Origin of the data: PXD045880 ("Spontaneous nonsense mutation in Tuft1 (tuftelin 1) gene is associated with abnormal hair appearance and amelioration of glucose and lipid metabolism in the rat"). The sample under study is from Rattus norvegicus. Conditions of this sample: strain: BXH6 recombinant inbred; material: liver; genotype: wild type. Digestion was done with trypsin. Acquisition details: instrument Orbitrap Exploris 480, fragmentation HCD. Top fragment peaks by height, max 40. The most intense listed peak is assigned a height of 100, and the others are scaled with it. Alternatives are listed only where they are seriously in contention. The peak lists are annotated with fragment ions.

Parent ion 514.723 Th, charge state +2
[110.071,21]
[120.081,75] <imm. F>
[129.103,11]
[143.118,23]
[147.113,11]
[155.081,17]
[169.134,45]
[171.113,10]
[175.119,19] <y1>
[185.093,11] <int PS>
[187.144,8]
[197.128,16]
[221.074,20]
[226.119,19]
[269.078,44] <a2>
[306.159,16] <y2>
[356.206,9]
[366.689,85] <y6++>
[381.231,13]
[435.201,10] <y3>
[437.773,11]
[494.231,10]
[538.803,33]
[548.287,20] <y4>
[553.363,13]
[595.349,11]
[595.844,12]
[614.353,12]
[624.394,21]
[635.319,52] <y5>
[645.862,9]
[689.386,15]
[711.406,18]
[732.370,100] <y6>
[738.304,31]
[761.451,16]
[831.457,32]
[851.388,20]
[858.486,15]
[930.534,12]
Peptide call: FC[Methylthio]PSIEMR (99%)
Bonds covered: 6 of 7 | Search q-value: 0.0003 | Protein: Urocanate hydratase (Uroc1, D3ZIC2) | Location: 79-86 | Protein's organism: Rattus norvegicus | Neutral mass: 1027.431 Da